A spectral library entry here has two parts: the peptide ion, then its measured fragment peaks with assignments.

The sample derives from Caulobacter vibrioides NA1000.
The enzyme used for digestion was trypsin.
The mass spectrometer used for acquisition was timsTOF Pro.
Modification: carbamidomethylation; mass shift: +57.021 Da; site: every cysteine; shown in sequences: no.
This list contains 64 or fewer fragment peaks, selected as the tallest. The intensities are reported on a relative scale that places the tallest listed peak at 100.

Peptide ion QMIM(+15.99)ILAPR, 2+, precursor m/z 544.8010
203.102 6.43
232.113 6.97 [a2]
242.096 9.30 [b2-H2O]
260.106 4.92 [b2]
261.126 9.45 [int IM(+15.99)]
272.170 14.49 [y2]
282.180 4.46 [int LAP]
328.166 7.95
343.207 30.32 [y3]
344.199 6.28
354.170 3.98
355.178 5.62 [b3-H2O]
356.162 16.44 [b3-NH3]
356.176 9.30
373.174 4.23
373.185 3.98 [b3]
374.214 5.85
411.205 5.07
430.223 4.74
455.220 3.93
456.293 82.86 [y4]
463.733 6.38
478.274 13.17
503.199 29.32 [b4-NH3]
505.193 7.37
508.353 4.26
512.803 5.80 [parent-CH4SO^2+]
513.313 5.85
524.286 5.25
569.375 77.59 [y5]
569.855 4.05
570.366 8.41
579.366 4.56
597.339 7.62
615.332 6.69
618.384 9.50
621.438 5.40
625.386 5.83
625.397 5.73
652.414 53.81 [y6-CH4SO]
682.383 5.52
716.409 48.90 [y6]
727.386 5.32
728.422 7.12
758.498 4.18
765.502 43.16
777.398 9.38
799.421 4.36 [b7-H2O]
829.493 34.89 [y7]
841.498 10.34
843.419 7.40
844.400 4.79
875.447 5.88
876.469 7.12
895.538 9.45
931.587 4.03
954.589 4.94
956.497 3.95
960.536 8.41 [y8]
1006.583 71.48
1025.628 9.78
1052.573 5.57
1070.585 100.00
1087.609 6.67
Conf.: 99%

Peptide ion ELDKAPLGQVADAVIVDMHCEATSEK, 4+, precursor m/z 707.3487
195.114 22.83
225.108 16.46
243.135 18.23 [b2]
276.158 16.10 [y2]
285.191 23.54
311.168 19.64
329.182 30.08
339.168 23.36
357.169 35.23
357.179 42.11 [int VADA]
363.186 19.64 [y3]
368.158 15.93
384.137 13.81 [int DMH]
396.229 16.10
403.724 16.46 [b8-H2O^2+]
410.234 41.24
428.242 14.33
462.169 43.02 [int CEAT]
476.763 19.64 [b9^2+]
477.254 16.10
478.272 38.40
489.202 26.20
521.277 31.49
531.777 18.41
537.713 20.18 [y9-H2O^2+]
539.281 43.36 [b5-H2O]
540.293 22.83
558.331 13.62
582.326 24.78
583.219 16.28
588.341 27.25
595.357 59.47
598.373 16.28
604.243 23.01 [y10^2+]
611.350 18.05
620.855 14.51
636.333 18.58 [b6-H2O]
653.774 16.28 [y11^2+]
655.288 24.78
656.648 17.35
664.324 58.25 [y6]
665.294 14.33
703.304 14.51
709.412 21.24
749.424 59.67 [b7-H2O]
759.860 19.29 [y13^2+]
768.436 16.64
822.478 44.95
824.346 55.42 [y7]
824.456 24.78 [b8]
925.541 16.64
934.509 57.86 [b9-H2O]
935.499 80.18 [b9-NH3]
938.445 16.28
951.504 90.43
993.556 24.07
1092.431 23.89 [y9]
1092.472 16.46
1207.463 23.89 [y10]
1208.479 27.78
1306.551 32.57 [y11]
1419.618 83.20 [y12]
1704.759 100.00 [y15]
1775.793 73.97 [y16]
Conf.: 99%